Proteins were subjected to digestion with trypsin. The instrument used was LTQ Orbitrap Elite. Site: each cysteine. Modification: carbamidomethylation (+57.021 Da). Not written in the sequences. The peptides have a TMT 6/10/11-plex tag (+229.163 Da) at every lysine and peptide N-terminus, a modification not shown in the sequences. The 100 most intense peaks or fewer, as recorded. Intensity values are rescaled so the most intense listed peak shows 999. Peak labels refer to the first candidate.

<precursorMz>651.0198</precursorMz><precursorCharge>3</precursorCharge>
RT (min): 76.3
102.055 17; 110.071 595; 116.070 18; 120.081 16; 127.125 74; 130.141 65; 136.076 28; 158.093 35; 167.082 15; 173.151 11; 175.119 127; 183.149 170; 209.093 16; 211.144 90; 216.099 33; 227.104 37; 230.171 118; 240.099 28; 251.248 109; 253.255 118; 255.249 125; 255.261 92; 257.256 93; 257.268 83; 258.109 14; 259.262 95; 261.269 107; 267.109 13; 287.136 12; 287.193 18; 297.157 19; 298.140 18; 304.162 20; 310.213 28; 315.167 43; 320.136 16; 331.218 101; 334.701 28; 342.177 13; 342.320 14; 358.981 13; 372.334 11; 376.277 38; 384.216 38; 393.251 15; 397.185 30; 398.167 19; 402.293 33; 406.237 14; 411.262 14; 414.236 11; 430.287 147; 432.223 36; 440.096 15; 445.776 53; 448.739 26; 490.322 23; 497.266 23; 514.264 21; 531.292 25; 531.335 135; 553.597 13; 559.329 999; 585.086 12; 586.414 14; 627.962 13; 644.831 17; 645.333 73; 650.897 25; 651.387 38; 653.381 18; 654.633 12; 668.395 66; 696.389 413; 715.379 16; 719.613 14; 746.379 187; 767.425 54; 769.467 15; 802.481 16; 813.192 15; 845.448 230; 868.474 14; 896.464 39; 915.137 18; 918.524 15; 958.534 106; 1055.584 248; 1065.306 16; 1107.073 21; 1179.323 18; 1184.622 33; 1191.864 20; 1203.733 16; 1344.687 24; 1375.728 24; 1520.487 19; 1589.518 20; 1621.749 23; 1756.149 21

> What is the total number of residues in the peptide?
The peptide is 15 residues long.

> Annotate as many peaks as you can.
175.119	y1+
304.162	y2+
432.223	y3+
531.292	y4+
645.333	y5+
746.379	y6+
845.448	y7+
958.534	y8+
1055.584	y9+
1184.622	y10+
331.218	b1+
430.287	b2+
559.329	b3+
696.389	b4+
767.425	b5+
384.216	b5++
896.464	b6+
448.739	b6++
497.266	b7++
158.093	y1-NH3+
287.136	y2-NH3+
514.264	y4-NH3+
402.293	a2+
531.335	a3+
668.395	a4+
868.474	a6+
183.149	internal PI-CO
209.093	internal EP-H2O
211.144	internal PI
216.099	internal TN
227.104	internal EP
240.099	internal QE-H2O
258.109	internal QE
267.109	internal EH
297.157	internal VTN-H2O
298.140	internal AEP
310.213	internal PIV
315.167	internal VTN
342.177	internal NVQ
411.262	internal PIVT
414.236	internal VTNV
102.055	immonium E
110.071	immonium H
230.171	whole tag
127.125	reporter ion
130.141	reporter ion

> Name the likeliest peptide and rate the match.
TVEHAEPIVTNVQER (prob. 0.99)

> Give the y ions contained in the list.
y1, y2, y3, y4, y5, y6, y7, y8, y9 and y10.

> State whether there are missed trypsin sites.
No, none.

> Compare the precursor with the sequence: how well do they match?
+0.1 ppm, based on a calculated m/z of 651.0197.

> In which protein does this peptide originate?
Uncharacterized protein (MGAL_10B019303, A0A8B6C9C6), residues 404 to 418.